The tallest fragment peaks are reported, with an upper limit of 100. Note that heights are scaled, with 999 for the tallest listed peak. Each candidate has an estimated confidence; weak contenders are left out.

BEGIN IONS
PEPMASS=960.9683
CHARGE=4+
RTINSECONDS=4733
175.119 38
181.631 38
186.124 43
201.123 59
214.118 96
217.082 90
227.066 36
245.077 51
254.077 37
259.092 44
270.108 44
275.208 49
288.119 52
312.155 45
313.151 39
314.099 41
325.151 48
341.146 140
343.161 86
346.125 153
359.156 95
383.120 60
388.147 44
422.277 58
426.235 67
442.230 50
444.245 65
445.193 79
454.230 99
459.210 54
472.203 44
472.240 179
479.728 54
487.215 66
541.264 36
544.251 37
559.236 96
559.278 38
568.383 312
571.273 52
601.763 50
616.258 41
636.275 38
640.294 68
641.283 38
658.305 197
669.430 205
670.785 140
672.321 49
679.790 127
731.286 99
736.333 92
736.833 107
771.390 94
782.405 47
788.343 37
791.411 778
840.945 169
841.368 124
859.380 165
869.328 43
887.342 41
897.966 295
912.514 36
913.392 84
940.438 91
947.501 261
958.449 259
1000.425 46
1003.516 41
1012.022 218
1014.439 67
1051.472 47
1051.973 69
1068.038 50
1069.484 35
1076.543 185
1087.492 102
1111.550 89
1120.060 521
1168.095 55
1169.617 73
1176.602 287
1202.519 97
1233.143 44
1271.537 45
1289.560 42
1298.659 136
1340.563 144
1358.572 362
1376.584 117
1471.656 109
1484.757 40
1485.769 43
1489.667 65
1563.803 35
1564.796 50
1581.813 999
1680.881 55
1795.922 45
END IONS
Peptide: EGTAISDNAVEDSSIISEEVNVPSVEEQQDTPPVKK
Probability correct: 99%
PTMs: none; Chemical formula: C161H262N42O66; Monoisotopic mass: 3839.8436 Da; Precursor mass error: +0.1 ppm; Bonds covered: 26 of 35; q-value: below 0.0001; Species: Cricetulus griseus
Matched peaks:
internal-VN-CO: 186.12
internal-IS: 201.12
internal-VN: 214.12
internal-SE: 217.08
internal-ED-H2O: 227.07
internal-ED: 245.08
internal-EE: 259.09
b3-H2O: 270.11
y2: 275.21
b3: 288.12
internal-EVN-H2O: 325.15
b4-H2O: 341.15
internal-EVN: 343.16
internal-SEE: 346.13
b4: 359.16
internal-SDNA: 388.15
internal-PPVK: 422.28
internal-EVNV: 442.23
a5: 444.25
internal-SEEV: 445.19
b5-H2O: 454.23
internal-ISEE: 459.21
internal-EEVN: 472.20
b5: 472.24
b6-H2O: 541.26
b6: 559.28
y5: 568.38
y6: 669.43
y14-H2O^2+: 782.41
b8: 788.34
y14^2+: 791.41
y15^2+: 840.95
b9-H2O: 841.37
b9: 859.38
y16^2+: 897.97
y8: 912.51
b10-H2O: 940.44
y17^2+: 947.50
b10: 958.45
y18-NH3^2+: 1003.52
y18^2+: 1012.02
y19-NH3^2+: 1068.04
b11-H2O: 1069.48
y19^2+: 1076.54
b11: 1087.49
y20-NH3^2+: 1111.55
y20^2+: 1120.06
y21-NH3^2+: 1168.10
y10: 1169.62
y21^2+: 1176.60
b12: 1202.52
y22^2+: 1233.14
b13-H2O: 1271.54
b13: 1289.56
y11: 1298.66
b14-H2O: 1358.57
b14: 1376.58
b15-H2O: 1471.66
y13: 1484.76
y13 13C: 1485.77
b15: 1489.67
y14-H2O: 1563.80
y14-NH3: 1564.80
y14: 1581.81
y15: 1680.88

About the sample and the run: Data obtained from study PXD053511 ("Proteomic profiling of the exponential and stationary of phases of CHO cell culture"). The biological material was derived from Cricetulus griseus. Recorded for this sample: strain: CHO-K1GS (non-antibody producing); material: cell pellet; medium: CD FortiCHO with 4 mM L-glutamine; treatment: cycloheximide before harvest; dose: 100 µg/ml for 5 min; time: 96 h (exponential phase). The proteins had been digested by trypsin. Spectra from Orbitrap Eclipse, fragmentation method HCD.